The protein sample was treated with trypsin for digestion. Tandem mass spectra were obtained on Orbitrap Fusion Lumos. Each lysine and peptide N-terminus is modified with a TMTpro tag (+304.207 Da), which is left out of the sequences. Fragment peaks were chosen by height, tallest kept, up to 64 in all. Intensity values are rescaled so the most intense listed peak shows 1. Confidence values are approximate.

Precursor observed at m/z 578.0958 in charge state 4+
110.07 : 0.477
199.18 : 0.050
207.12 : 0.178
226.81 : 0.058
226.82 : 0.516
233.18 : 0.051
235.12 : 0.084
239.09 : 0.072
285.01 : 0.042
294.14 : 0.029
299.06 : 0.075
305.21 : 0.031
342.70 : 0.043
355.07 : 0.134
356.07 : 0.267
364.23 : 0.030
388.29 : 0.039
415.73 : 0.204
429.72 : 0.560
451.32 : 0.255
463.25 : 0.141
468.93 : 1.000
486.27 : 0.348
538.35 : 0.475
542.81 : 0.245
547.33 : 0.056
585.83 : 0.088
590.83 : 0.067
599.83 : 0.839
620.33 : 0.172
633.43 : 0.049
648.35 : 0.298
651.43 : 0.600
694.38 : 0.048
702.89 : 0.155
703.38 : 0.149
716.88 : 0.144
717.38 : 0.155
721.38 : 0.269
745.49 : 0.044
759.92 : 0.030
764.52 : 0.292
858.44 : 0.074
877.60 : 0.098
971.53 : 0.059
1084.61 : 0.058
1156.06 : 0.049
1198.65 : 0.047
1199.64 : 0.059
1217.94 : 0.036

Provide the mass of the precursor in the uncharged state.
By the relation M = (m/z − 1.00728) × 4, M is 2308.354 Da.

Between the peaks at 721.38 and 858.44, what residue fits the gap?
The gap equals 137.06 and corresponds to histidine (H), which has a residue mass of 137.06.

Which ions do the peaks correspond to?
  110.07 imm(H)
  207.12 internal-PH-CO
  235.12 internal-PH
  305.21 tag ion
  364.23 internal-HLI
  429.72 b4²⁺
  451.32 y1
  486.27 b5²⁺
  538.35 y2
  542.81 b6²⁺
  590.83 b7-H2O²⁺
  599.83 b7²⁺
  620.33 b2
  633.43 y3-H2O
  648.35 b8²⁺
  651.43 y3
  716.88 b9²⁺
  717.38 b9²⁺ M+1
  721.38 b3
  764.52 y4
  858.44 b4
  877.60 y5
  971.53 b5
  1084.61 b6
  1198.65 b7

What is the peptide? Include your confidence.
WQ[+0.9840]THLINPHIILSK (confidence 98%)

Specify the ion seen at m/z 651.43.
The annotation at m/z 651.43 is y3, which stands for the last 3 residues (LSK), charge 1+.

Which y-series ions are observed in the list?
y1, y2, y3, y4 and y5.